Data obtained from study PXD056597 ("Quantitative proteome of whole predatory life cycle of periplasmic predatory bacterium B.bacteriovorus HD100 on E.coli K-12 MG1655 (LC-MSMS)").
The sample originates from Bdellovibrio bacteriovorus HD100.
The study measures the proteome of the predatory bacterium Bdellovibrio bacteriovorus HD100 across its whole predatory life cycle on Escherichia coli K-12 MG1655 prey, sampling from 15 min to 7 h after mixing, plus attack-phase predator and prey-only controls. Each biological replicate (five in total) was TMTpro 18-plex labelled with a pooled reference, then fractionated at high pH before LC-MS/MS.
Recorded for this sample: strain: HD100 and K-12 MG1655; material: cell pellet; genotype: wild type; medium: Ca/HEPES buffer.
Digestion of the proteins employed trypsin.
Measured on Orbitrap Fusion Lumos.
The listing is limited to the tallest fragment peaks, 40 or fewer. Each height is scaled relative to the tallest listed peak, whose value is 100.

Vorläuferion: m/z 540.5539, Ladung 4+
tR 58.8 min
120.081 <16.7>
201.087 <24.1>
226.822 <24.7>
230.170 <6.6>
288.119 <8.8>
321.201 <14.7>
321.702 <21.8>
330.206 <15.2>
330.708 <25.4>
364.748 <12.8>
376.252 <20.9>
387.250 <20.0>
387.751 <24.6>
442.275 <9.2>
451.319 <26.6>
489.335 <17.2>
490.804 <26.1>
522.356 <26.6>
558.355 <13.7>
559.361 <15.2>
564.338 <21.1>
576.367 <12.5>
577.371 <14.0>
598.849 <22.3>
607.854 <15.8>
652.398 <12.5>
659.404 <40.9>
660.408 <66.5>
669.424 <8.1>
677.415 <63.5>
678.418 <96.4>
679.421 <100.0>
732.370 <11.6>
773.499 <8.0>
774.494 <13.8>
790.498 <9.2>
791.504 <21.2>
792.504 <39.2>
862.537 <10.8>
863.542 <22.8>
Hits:
* (tmtpro)-GK(tmtpro)GEFSM(ox)EFAK(tmtpro) - high
PTMs: a TMTpro tag on the N-terminus, a TMTpro tag on K2, oxidation on M7 and a TMTpro tag on K11; Molecular formula: C79[13C]21H158N16[15N]6O27S; Monoisotopic mass: 2158.1914 Da; Precursor error: -2.3 ppm; Protein's organism: Bdellovibrio bacteriovorus; Residues whose order the peaks leave open: G1-E4, M7-E8
Assigned peaks: immonium F (120.081) | y1+ (451.319) | b4++ (490.804) | y2+ (522.356) | b5++ (564.338) | b6-H2O++ (598.849) | b6++ (607.854) | y3-NH3+ (652.398) | y3+ (669.424)